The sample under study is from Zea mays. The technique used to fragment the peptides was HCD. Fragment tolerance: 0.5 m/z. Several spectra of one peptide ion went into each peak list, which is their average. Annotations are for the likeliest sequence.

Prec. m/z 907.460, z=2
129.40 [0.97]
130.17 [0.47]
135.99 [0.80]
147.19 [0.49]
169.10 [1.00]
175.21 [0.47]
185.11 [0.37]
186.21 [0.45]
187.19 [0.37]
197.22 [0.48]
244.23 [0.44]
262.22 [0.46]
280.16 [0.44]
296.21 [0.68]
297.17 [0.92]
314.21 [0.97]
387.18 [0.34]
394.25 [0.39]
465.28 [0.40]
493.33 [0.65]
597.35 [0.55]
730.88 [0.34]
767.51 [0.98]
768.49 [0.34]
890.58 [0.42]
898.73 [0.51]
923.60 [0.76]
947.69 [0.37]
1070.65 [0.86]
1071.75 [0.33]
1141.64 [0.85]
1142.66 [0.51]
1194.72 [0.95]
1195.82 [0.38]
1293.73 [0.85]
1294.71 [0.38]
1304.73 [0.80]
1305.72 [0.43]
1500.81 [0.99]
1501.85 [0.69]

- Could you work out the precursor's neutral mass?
  It comes to 1812.905 Da, via (m/z − 1.00728) × 2.

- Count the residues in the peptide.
  Its length is 17 residues.

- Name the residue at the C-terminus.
  Lysine (K)

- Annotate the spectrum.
  y1+ 147.19, b2-NH3+ 169.10, b2+ 186.21, y2+ 262.22, b3-H2O+ 296.21, b3-NH3+ 297.17, b3+ 314.21, b4-NH3+ 394.25, b5-NH3+ or y4-NH3+ 493.33, y5+ 597.35, y7+ 767.51, y7+ 13C 768.49, precursor-H2O++ 898.73, y9+ 923.60, y10+ 1070.65, y10+ 13C 1071.75, y11+ 1141.64, y11+ 13C 1142.66, y12+ 1304.73, y12+ 13C 1305.72, y14+ 1500.81, y14+ 13C 1501.85

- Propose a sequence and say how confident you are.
  QGQPVYAFGVGLSTFDK
Confidence in the match: 99%

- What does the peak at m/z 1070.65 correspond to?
  The peak at m/z 1070.65 belongs to y10+, i.e. the last 10 residues (FGVGLSTFDK), charge 1+.